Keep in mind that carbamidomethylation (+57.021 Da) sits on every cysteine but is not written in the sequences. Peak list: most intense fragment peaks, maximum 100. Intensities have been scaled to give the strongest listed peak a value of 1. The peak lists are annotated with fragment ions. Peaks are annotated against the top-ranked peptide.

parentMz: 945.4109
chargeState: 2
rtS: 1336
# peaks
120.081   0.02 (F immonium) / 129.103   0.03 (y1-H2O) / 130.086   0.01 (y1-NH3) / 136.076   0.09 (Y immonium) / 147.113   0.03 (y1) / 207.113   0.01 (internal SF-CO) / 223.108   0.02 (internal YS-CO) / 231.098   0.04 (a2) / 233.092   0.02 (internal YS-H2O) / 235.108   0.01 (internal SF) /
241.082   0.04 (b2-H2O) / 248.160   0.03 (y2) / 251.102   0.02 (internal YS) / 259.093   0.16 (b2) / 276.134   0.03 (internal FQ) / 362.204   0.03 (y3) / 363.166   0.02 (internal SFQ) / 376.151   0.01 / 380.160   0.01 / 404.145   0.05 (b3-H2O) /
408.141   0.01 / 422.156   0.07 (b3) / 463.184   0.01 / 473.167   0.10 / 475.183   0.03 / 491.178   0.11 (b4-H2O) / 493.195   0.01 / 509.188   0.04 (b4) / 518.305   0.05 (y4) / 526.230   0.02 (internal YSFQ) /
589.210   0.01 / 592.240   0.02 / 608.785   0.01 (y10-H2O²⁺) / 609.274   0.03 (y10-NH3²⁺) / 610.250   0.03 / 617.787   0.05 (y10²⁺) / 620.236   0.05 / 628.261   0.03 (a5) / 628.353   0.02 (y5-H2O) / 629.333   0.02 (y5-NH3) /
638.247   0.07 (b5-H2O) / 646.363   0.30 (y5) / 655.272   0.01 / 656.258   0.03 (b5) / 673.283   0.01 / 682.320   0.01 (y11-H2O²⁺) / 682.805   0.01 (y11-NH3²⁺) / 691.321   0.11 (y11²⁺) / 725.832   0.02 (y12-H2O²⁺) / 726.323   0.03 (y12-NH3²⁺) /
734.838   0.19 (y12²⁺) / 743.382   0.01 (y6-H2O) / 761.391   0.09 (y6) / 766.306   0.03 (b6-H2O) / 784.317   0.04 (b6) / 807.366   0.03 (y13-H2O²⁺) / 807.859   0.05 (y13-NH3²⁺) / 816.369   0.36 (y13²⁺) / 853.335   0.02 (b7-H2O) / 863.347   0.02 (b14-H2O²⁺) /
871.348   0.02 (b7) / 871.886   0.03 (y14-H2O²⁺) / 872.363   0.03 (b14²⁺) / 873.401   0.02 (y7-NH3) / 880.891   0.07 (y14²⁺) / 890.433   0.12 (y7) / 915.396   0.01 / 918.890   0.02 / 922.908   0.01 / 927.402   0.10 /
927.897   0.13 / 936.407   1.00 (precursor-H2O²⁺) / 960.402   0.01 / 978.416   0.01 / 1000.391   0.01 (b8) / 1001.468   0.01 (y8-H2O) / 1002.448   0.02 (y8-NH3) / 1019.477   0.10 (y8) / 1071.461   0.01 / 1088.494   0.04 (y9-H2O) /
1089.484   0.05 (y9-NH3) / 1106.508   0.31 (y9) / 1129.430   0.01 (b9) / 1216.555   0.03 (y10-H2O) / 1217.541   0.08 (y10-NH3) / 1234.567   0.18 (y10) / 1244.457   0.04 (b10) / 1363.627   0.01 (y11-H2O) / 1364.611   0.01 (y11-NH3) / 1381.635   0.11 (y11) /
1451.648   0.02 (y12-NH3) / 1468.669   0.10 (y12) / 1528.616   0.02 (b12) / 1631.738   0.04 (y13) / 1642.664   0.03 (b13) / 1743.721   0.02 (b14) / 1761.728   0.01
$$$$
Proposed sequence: EEYSFQSEEDQRNTK
Probability: 0.99
Mods: none; Formula: C78H116N22O33; Error: -0.1 ppm; Bonds covered: 14 of 14; Measured neutral mass: 1888.807 Da; Residues the ladder does not order: none

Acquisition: Recorded for this sample: run type: standard. MS/MS fragmentation: HCD. These are synthetic peptides, not a digest.